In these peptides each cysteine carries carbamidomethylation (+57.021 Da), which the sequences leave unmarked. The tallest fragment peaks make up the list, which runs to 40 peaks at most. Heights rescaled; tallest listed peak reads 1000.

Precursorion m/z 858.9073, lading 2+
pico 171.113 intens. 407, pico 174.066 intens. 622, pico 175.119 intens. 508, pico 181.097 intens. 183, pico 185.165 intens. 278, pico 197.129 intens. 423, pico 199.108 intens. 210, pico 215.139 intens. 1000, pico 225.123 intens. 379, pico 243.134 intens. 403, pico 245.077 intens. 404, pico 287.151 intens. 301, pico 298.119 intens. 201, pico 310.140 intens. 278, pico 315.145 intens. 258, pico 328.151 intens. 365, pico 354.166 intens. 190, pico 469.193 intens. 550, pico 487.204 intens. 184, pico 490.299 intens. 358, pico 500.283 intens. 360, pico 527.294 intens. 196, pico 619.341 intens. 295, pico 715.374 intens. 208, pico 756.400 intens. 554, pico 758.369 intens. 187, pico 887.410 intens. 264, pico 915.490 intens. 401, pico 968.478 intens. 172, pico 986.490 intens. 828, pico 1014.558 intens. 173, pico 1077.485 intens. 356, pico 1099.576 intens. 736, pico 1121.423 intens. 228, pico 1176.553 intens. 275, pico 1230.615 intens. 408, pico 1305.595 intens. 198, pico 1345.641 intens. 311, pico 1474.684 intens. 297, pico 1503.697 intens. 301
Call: ELEDMLETHETLTR (confidence 99%)
Modified residues: none
Error: -2.1 ppm
Bond coverage: 9 of 13
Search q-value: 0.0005
Interpreted peaks: 175.119 (y1), 490.299 (y4), 619.341 (y5), 756.400 (y6), 986.490 (y8), 1099.576 (y9), 1230.615 (y10), 1345.641 (y11), 1474.684 (y12), 243.134 (b2), 487.204 (b4), 968.478 (y8-H2O), 225.123 (b2-H2O), 354.166 (b3-H2O), 469.193 (b4-H2O), 215.139 (a2), 245.077 (ED internal)

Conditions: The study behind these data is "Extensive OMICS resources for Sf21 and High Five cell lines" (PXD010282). Organisms in this study: Spodoptera frugiperda and Trichoplusia ni. Conditions of this sample: strain: Sf21; material: cells; extract: tryptic peptides, high pH reversed-phase prefractionated; method: MaxQuant Andromeda peak list, HCD FTMS. The protein sample was treated with trypsin for digestion. Where isotope peaks gave a fragment's charge, it was converted to its singly charged m/z.